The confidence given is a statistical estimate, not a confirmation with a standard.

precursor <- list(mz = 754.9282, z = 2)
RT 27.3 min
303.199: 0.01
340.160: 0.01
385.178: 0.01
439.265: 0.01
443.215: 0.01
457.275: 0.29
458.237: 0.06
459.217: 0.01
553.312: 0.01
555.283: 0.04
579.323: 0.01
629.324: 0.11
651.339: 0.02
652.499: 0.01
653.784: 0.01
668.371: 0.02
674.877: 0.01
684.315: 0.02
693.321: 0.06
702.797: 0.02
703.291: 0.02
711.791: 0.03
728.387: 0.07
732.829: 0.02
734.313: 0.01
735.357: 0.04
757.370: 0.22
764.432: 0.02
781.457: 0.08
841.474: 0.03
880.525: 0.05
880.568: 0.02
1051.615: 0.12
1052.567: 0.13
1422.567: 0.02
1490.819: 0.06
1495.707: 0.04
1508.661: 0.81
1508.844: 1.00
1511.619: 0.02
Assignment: TKNNPLLVGDPGVGK
Conf.: near certain
PTMs: none; Bonds covered: 7 of 14; Protein: ATP-dependent clp protease ATP-binding subunit ClpA (clpA, A0A0H3C9D6); Taxon: Caulobacter vibrioides; Observed mass: 1507.842 Da; Order taken from the database: T1-N4, G9-D10, P11-G12, V13-K15
Explained peaks: [(1508.844, "p"), (457.275, "y5"), (1052.567, "b10"), (1051.615, "y11"), (629.324, "y7"), (781.457, "b7"), (728.387, "y8"), (458.237, "b4"), (880.525, "b8"), (555.283, "b5"), (841.474, "y9"), (668.371, "b6"), (764.432, "b7-17"), (651.339, "b6-17"), (303.199, "y3")]

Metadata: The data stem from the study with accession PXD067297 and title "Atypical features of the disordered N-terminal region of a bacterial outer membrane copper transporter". The sample was sourced from Caulobacter vibrioides NA1000. Sample conditions: strain: NA1000; medium: PYE. Proteins were subjected to digestion with trypsin. Mass spectrometer used: timsTOF Pro.